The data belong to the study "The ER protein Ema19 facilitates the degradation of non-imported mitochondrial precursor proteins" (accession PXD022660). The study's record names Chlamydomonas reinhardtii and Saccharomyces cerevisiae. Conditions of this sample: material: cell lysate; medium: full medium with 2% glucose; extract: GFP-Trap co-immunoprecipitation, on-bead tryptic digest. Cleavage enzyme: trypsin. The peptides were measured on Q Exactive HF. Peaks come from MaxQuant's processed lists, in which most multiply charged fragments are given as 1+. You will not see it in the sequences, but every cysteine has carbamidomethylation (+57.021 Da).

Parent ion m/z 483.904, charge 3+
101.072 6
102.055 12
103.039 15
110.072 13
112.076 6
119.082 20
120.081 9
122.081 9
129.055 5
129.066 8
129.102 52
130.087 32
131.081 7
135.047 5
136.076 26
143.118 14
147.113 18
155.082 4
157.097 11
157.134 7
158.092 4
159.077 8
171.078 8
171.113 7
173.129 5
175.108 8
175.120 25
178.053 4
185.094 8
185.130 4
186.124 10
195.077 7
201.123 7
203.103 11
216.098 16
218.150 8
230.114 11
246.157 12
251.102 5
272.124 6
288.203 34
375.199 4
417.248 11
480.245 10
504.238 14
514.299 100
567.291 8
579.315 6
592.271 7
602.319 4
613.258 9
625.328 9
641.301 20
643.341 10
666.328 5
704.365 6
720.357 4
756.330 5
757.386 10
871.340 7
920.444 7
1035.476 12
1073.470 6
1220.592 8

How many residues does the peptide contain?
12 residues long.

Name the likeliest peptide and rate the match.
TQGKDYNEPEIR
ID confidence: confident
Could also be: none found

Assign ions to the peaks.
  514.299 y4
  288.203 y2
  136.076 immonium Y
  175.120 y1
  1035.476 y8
  102.055 immonium E
  230.114 b2
  417.248 y3
  757.386 y6
  643.341 y5
  625.328 y5-H2O
  1220.592 y10
  920.444 y7
  101.072 immonium Q
  158.092 y1-NH3

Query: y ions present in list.
y1, y2, y3, y4, y5, y6, y7, y8 and y10.